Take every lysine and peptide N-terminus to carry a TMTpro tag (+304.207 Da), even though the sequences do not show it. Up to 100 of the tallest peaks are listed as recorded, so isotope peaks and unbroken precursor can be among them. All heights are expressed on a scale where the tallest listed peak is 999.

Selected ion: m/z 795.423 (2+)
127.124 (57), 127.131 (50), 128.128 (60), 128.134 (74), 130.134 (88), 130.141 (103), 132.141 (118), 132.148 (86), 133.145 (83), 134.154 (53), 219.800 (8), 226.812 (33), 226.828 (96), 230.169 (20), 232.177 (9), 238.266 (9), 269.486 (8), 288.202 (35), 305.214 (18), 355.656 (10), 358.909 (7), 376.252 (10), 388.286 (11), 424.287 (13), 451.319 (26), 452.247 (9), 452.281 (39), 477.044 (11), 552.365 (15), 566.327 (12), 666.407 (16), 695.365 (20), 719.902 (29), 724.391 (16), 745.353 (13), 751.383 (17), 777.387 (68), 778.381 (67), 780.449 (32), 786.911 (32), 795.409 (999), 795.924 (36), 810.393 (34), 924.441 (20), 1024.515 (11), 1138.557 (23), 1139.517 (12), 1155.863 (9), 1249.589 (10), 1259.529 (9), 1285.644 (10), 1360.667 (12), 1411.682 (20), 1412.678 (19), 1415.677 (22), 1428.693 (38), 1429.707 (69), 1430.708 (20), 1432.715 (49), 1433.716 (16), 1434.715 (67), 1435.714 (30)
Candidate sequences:
  FNEDNNTK (confidence 0.99)
Calculated mass: 1588.8342 Da
Share of listed intensity explained: 36%
Backbone bonds with an ion: 7 of 7
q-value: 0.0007
From protein: Cis/trans isomerase (cti, Q6MMH8)
Position in protein: 598-605
Organism: Bdellovibrio bacteriovorus
Peaks accounted for: y1 451.319 | y2 552.365 | y3 666.407 | y4 780.449 | y6 1024.515 | y7 1138.557 | b1 452.281 | b2 566.327 | b3 695.365 | b4 810.393 | b5 924.441 | b7 1139.517 | a1 424.287 | prec-NH3++ 786.911 | cleaved tag 305.214 | tag reporter 127.124 | tag reporter 127.131 | tag reporter 128.128 | tag reporter 128.134 | tag reporter 130.134 | tag reporter 130.141 | tag reporter 132.141 | tag reporter 132.148 | tag reporter 133.145 | tag reporter 134.154

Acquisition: Sample organism: Bdellovibrio bacteriovorus HD100. The enzyme used for digestion was trypsin. Acquisition instrument: Orbitrap Fusion Lumos.